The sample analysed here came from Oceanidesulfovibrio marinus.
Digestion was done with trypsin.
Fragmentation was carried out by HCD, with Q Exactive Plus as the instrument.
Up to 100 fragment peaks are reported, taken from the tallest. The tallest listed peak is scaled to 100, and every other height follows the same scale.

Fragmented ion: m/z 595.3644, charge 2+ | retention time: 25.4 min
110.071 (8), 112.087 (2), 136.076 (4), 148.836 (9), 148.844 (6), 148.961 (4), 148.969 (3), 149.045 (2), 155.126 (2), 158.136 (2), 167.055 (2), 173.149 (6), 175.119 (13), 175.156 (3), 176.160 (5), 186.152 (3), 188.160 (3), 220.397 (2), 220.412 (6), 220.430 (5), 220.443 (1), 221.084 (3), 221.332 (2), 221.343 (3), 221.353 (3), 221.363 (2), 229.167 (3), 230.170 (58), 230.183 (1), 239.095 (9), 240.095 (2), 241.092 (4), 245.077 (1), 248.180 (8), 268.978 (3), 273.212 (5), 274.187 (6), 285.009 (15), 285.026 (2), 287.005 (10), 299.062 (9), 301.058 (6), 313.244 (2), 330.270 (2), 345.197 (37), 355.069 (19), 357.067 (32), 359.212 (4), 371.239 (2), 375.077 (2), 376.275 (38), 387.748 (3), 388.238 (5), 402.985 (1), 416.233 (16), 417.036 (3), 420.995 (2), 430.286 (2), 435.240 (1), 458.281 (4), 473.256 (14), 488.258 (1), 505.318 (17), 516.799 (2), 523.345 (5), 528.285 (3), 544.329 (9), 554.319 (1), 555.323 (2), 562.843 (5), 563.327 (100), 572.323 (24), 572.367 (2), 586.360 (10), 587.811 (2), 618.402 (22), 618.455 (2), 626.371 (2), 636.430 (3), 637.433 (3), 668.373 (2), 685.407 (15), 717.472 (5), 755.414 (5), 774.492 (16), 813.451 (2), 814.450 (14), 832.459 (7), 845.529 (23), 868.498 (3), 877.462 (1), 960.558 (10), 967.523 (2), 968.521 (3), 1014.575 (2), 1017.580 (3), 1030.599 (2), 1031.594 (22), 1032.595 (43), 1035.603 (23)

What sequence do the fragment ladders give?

The precursor at m/z 595.3644, charge 2+, has a neutral mass of 1188.714 Da.

y fragments, read from the C-terminus, starting with one water and one proton (19.018):
y1 376.275: +357.257 = K(+229.16)
y2 505.318: +129.043 = E
y3 618.402: +113.084 = L/I
y4 717.472: +99.070 = V
y5 774.492: +57.020 = G
y6 845.529: +71.037 = A
From the end of the y ladder to the whole peptide (MH+): 344.19 = D with the terminal +229.16

Start at 1.007 (a proton) and follow the b series from the N-terminus:
b1 345.197: +344.190 = D with the terminal +229.16
b2 416.233: +71.036 = A
b3 473.256: +57.023 = G
b4 572.323: +99.067 = V
b5 685.407: +113.084 = L/I
b6 814.450: +129.043 = E
How far from the last b ion to MH+ minus water? 357.26 = K(+229.16)

The matching peptide is [+229.1629]-DAGVLEK[+229.1629]; 1188.712 Da is its calculated mass. The steps do not tell L from I, so the letters chosen there are not shown by the ladders.

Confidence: 99%
Fragment matches: 376.275 is y1, 505.318 is y2, 618.402 is y3, 717.472 is y4, 774.492 is y5, 387.748 is y5^2, 845.529 is y6, 345.197 is b1, 416.233 is b2, 473.256 is b3, 572.323 is b4, 685.407 is b5, 814.450 is b6, 554.319 is b4-H2O, 388.238 is a2, 544.329 is a4, 586.360 is prec-H2O^2, 230.170 is intact tag
Another precursor seems to contribute: [+229.1629]-EVPAELM[+15.9949]R/2 at m/z 595.33, with 175.119 is y1, 435.240 is y3, 458.281 is b2, 626.371 is b4, 755.414 is b5, 868.498 is b6